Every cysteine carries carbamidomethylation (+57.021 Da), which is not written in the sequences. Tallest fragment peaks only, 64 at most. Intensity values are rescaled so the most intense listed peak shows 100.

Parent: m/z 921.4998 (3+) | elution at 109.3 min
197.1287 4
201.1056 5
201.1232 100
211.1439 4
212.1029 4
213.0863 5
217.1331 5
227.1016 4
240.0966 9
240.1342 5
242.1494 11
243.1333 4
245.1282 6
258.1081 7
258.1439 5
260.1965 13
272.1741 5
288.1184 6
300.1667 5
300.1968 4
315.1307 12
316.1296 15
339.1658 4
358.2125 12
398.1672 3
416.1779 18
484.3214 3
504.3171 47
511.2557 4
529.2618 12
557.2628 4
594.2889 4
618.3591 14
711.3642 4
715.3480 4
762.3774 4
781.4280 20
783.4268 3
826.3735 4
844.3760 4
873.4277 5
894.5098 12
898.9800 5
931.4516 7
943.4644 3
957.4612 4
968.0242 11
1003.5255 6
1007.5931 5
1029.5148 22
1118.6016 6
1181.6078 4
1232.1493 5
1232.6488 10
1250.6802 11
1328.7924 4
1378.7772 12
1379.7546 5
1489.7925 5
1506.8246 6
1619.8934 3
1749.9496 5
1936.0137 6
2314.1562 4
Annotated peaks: [(260.1965, "y2+ +LK"), (504.3171, "y4+ +PF"), (618.3591, "y5+ +N"), (781.4280, "y6+ +Y"), (894.5098, "y7+ +L"), (1007.5931, "y8+ +L"), (1250.6802, "y10+ +DQ"), (1378.7772, "y11+ +K"), (1506.8246, "y12+ +Q"), (1619.8934, "y13+ +I"), (968.0242, "y15++ +WE"), (1181.6078, "y19++"), (1232.1493, "y20++ +T"), (201.1232, "b2+ +TV"), (300.1968, "b3+ +V"), (1232.6488, "y10-H2O+"), (1489.7925, "y12-NH3+"), (212.1029, "int. NP"), (217.1331, "int. PF-CO"), (240.0966, "int. EQ-H2O"), (240.1342, "int. VTG-H2O"), (242.1494, "int. QI"), (243.1333, "int. EI"), (245.1282, "int. PF"), (258.1081, "int. EQ"), (258.1439, "int. VTG"), (288.1184, "int. TGE"), (315.1307, "int. GEQ"), (316.1296, "int. WE"), (358.2125, "int. PFL"), (416.1779, "int. TGEQ")]
Peptide call: TVVTGEQIWEIQKDQLLYNPFLK, secure, 99%
Mods: none
Formula: C129H200N30O37
Calculated mass: 2761.4691 Da
Precursor error: +3.1 ppm
Intensity explained: 70%
Backbone bonds with an ion: 14 of 22
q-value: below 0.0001
Protein's organism: Homo sapiens
Residues the ladder does not order: T1-V2, G5-I8, W9-E10, D14-Q15, P20-F21, L22-K23

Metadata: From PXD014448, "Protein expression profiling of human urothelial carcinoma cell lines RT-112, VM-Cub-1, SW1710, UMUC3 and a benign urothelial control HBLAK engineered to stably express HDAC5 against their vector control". Species of origin: Homo sapiens. The study examines how stable lentiviral overexpression of HDAC5 changes the proteome of four urothelial carcinoma cell lines (RT112, VM-Cub-1, SW1710, UM-UC-3), each compared with its vector-only control. A benign immortalized urothelial cell line (HBLAK) with vector only was included as a non-cancerous reference. The sample: strain: RT-112; material: cultured cells; genotype: HDAC5 overexpression (lentiviral); health: urothelial carcinoma; medium: DMEM GlutaMAX with 10% fetal calf serum. The sample was digested using trypsin. The instrument was Q Exactive, and the fragmentation method was HCD.